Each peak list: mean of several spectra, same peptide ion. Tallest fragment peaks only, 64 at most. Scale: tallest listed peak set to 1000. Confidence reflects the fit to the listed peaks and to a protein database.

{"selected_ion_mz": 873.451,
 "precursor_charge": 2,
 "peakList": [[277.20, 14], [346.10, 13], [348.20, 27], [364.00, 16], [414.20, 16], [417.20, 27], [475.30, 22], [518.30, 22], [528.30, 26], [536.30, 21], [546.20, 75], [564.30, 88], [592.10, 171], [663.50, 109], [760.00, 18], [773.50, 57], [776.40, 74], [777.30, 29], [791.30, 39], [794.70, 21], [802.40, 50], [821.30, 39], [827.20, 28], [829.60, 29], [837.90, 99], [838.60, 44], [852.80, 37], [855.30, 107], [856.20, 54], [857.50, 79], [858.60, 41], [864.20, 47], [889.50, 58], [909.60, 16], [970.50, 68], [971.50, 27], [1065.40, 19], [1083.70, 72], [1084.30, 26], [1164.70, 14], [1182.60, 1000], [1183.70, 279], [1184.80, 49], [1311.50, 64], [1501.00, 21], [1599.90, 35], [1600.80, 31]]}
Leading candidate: AESFEPPVILSQSDVK
Est. probability: 99%
Formula: C78H124N18O27; Matched intensity: 72%; Cleavages seen: 8 of 15; Protein's organism: Schizosaccharomyces pombe
What each peak is: 663.50 is y6, 776.40 is y7 +L, 889.50 is y8 +I, 1182.60 is y11 +PPV, 592.10 is y11 2+, 773.50 is y14 2+ +SFE, 837.90 is y15 2+ +E, 564.30 is b5, 857.50 is b8 +PPV, 1083.70 is b10 +IL, 1501.00 is b14, 1599.90 is b15 +V, 1164.70 is y11-H2O, 417.20 is b4-H2O, 546.20 is b5-H2O, 536.30 is a5, 777.30 is y7 isotope, 858.60 is b8 isotope, 1183.70 is y11 isotope, 1600.80 is b15 isotope

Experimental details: Sample species: Schizosaccharomyces pombe. Ions fragmented via CID. Fragment m/z values are accurate only to about 0.5.